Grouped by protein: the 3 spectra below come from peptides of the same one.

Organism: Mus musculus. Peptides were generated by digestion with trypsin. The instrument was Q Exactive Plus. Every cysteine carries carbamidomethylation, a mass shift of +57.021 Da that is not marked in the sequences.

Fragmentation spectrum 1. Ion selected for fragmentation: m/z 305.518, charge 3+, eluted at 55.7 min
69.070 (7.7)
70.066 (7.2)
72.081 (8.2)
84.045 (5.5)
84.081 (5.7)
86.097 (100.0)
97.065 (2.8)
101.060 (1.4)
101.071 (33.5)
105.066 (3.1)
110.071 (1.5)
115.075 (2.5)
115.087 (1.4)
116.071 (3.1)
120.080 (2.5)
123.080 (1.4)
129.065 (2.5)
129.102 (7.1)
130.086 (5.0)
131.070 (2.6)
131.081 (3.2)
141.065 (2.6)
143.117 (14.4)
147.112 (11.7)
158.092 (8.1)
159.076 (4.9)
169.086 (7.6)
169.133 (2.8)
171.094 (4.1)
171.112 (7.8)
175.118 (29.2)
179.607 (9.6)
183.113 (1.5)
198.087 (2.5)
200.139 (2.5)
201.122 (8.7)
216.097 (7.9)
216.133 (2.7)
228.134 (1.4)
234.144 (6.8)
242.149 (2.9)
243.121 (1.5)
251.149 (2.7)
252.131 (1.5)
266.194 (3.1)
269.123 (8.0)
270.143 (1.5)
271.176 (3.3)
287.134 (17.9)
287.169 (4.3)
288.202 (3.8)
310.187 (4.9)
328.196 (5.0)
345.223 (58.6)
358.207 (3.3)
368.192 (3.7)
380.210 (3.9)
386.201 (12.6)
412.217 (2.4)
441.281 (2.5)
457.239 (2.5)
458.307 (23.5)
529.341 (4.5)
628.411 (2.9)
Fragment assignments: imm(V) at 72.081, imm(Q-NH3) at 84.045, imm(L/I) at 86.097, imm(Q) at 101.071, a2 at 131.081, b2-H2O at 141.065, internal VA-CO at 143.117, y1-NH3 at 158.092, b2 at 159.076, internal VA at 171.112, y1 at 175.118, internal SQ-H2O at 198.087, internal QV-CO at 200.139, internal SQ at 216.097, internal QV at 228.134, internal AIG at 242.149, b3-H2O at 269.123, y2-NH3 at 271.176, b3 at 287.134, y2 at 288.202, y3-NH3 at 328.196, y3 at 345.223, a4 at 358.207, b4-H2O at 368.192, b4 at 386.201, y4-NH3 at 441.281, b5 at 457.239, y4 at 458.307, y5 at 529.341, y6 at 628.411
Peptide: ASQVAIGIR
Certainty: secure

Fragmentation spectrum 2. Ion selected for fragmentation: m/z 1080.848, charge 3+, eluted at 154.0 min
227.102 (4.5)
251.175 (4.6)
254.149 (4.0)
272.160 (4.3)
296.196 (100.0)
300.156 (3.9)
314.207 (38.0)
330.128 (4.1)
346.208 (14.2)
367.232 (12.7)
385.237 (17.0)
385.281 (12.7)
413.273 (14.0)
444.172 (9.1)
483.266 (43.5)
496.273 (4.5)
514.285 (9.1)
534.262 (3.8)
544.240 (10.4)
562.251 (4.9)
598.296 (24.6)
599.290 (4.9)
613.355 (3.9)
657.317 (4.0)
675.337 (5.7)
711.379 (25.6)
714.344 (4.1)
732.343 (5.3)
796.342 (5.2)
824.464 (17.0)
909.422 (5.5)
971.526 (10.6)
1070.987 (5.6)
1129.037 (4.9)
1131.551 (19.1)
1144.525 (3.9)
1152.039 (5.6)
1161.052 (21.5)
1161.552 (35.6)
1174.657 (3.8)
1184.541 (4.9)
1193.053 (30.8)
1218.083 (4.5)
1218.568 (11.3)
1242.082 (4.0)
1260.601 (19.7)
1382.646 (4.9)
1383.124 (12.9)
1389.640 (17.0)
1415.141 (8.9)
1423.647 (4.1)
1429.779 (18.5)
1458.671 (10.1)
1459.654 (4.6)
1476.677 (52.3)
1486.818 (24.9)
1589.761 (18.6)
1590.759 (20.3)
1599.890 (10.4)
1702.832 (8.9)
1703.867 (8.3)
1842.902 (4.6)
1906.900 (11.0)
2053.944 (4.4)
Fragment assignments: y3-NH3 at 272.160, b3-H2O at 296.196, internal VAE at 300.156, b3 at 314.207, internal AEE at 330.128, y4 at 346.208, a4 at 385.281, b4 at 413.273, internal AEEN at 444.172, y5 at 483.266, y6 at 598.296, b6 at 613.355, y7 at 711.379, y8 at 824.464, y9 at 971.526, y19++ at 1070.987, y10 at 1131.551, y20++ at 1144.525, y21-CH4SO++ at 1161.052, y21-CH4SO++ isotope at 1161.552, y21-NH3++ at 1184.541, y21++ at 1193.053, y11 at 1260.601, y12 at 1389.640, y13-H2O at 1458.671, y13-NH3 at 1459.654, y13 at 1476.677, y14 at 1589.761, y14 isotope at 1590.759, y15 at 1702.832, y17-CH4SO at 1842.902, y17 at 1906.900, y18 at 2053.944
Peptide: VTLVAEENPFSM[+15.9949]GM[+15.9949]LLSEECFILDHGAAK
Certainty: secure

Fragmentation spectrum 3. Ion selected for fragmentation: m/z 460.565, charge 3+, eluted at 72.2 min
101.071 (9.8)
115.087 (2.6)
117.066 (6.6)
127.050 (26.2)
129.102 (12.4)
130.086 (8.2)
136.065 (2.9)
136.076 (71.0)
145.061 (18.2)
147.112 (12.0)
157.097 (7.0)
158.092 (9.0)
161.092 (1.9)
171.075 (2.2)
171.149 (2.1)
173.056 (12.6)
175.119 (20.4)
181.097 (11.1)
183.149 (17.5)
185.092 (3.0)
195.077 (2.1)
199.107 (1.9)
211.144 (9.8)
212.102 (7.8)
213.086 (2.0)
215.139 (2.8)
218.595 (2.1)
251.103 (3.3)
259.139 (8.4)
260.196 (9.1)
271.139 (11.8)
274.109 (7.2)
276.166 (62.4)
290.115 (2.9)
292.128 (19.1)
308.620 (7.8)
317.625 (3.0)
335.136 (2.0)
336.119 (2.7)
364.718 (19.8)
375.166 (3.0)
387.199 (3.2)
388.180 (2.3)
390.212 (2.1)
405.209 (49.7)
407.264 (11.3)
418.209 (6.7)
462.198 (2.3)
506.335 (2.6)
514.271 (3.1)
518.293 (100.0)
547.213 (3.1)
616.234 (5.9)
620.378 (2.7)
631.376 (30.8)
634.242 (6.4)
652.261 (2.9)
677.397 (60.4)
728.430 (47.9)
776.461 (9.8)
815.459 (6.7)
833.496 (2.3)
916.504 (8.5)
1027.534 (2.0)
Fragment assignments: imm(Q) at 101.071, imm(Y) at 136.076, a2 at 145.061, internal SP-CO at 157.097, y1-NH3 at 158.092, b2 at 173.056, y1 at 175.119, internal PL-CO at 183.149, internal SP at 185.092, internal PL at 211.144, y2-NH3 at 259.139, y2 at 276.166, internal YQ at 292.128, b3 at 336.119, y6++ at 364.718, y3-H2O at 387.199, y3-NH3 at 388.180, y3 at 405.209, y9-NH3++ at 514.271, y4 at 518.293, b5-H2O at 547.213, y5 at 631.376, b6-H2O at 634.242, b6 at 652.261, y6 at 728.430, y7 at 815.459, y8 at 916.504, y9-NH3 at 1027.534
Peptide: GDYQTSPLLETR
Certainty: secure
Likely interfering peptide: SGVGNVFIK [z=2] - y1 at 147.112, y2 at 260.196, y3 at 407.264, y4 at 506.335, y5 at 620.378, y6 at 677.397, y7 at 776.461

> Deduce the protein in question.
Scinderin (Scin, Q60604).

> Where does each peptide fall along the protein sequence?
ASQVAIGIR (190-198), VTLVAEENPFSMGMLLSEECFILDHGAAK (263-291), GDYQTSPLLETR (597-608).

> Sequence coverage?
7% (50 of 715 residues).